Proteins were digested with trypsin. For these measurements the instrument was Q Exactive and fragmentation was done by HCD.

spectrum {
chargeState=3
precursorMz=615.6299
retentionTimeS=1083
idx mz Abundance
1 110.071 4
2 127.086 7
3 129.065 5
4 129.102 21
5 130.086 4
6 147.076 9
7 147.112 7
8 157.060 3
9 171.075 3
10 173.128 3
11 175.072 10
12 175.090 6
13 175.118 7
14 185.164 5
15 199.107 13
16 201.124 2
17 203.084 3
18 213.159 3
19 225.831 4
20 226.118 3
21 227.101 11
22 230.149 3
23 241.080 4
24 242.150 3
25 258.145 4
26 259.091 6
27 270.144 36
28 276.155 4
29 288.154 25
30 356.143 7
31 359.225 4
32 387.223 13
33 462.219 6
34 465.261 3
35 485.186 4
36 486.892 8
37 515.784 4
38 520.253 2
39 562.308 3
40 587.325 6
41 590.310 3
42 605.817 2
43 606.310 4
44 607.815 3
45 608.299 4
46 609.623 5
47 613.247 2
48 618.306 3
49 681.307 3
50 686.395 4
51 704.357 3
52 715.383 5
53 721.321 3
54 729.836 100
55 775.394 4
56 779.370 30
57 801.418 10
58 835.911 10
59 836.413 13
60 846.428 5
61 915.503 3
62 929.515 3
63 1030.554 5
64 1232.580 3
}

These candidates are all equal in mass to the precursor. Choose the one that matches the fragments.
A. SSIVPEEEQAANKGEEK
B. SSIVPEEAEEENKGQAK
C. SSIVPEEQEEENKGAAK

A. Number of matched b and y ions: 15 for A, 9 for B and 10 for C.

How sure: 99%
What each peak is:
129.102 → y1-18
130.086 → y1-17
147.076 → a2
147.112 → y1
157.060 → b2-18
173.128 → internal SI-28
175.072 → b2
185.164 → internal IV-28
199.107 → internal PE-28
201.124 → internal SI
213.159 → internal IV
227.101 → internal PE
241.080 → internal EE-18
258.145 → y2-18
259.091 → internal EE
270.144 → b3-18
276.155 → y2
288.154 → b3
356.143 → internal PEE
359.225 → a4
387.223 → b4
462.219 → y4
485.186 → internal PEEE
590.310 → y5
609.623 → parent-18^3
613.247 → internal PEEEQ
681.307 → y12^2
704.357 → y6
721.321 → y13-17^2
729.836 → y13^2
775.394 → y7
779.370 → y14^2
835.911 → y15^2
836.413 → y15^2+i
846.428 → y8
1232.580 → y11